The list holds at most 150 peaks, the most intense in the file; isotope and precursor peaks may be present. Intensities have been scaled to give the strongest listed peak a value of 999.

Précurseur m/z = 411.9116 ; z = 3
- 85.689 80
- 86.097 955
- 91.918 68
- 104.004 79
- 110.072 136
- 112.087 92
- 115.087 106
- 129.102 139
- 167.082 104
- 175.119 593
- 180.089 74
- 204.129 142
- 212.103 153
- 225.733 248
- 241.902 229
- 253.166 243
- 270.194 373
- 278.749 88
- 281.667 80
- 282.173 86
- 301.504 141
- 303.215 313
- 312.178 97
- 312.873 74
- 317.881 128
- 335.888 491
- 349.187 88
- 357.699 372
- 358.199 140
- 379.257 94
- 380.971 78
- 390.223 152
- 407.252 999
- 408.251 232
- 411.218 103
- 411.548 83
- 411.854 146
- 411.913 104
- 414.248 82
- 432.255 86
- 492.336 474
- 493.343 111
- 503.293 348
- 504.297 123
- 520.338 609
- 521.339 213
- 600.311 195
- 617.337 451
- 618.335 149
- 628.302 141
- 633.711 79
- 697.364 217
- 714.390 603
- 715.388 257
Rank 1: LRHIPNAEKR (99%)
Modified residues: none
Elemental formula: C53H92N20O14
Theoretical neutral mass: 1232.7102 Da
Cleavages seen: 8 of 9
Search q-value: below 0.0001
Neutral mass: 1232.713 Da
Residues the ladder does not order: L1-R2
What each peak is: 175.119 = y1, 303.215 = y2, 432.255 = y3, 503.293 = y4, 617.337 = y5, 714.390 = y6, 357.699 = y6^2, 270.194 = b2, 407.252 = b3, 204.129 = b3^2, 520.338 = b4, 414.248 = y3-18, 600.311 = y5-17, 697.364 = y6-17, 349.187 = y6-17^2, 253.166 = b2-17, 390.223 = b3-17, 379.257 = a3, 411.913 = precursor^3, 212.103 = internal-PN, 86.097 = imm. L/I, 110.072 = imm. H, 112.087 = imm. R-17, 358.199 = y6^2+i, 504.297 = y4+i, 521.339 = b4+i, 618.335 = y5+i, 715.388 = y6+i

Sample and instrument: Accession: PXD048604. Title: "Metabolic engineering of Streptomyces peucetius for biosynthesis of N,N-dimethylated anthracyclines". Source organism: Streptomyces peucetius subsp. caesius. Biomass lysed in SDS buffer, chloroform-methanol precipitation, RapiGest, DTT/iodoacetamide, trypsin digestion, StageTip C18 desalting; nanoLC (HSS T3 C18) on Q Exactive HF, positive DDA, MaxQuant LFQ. Digestion protease: trypsin. Which instrument and fragmentation? Q Exactive HF and HCD.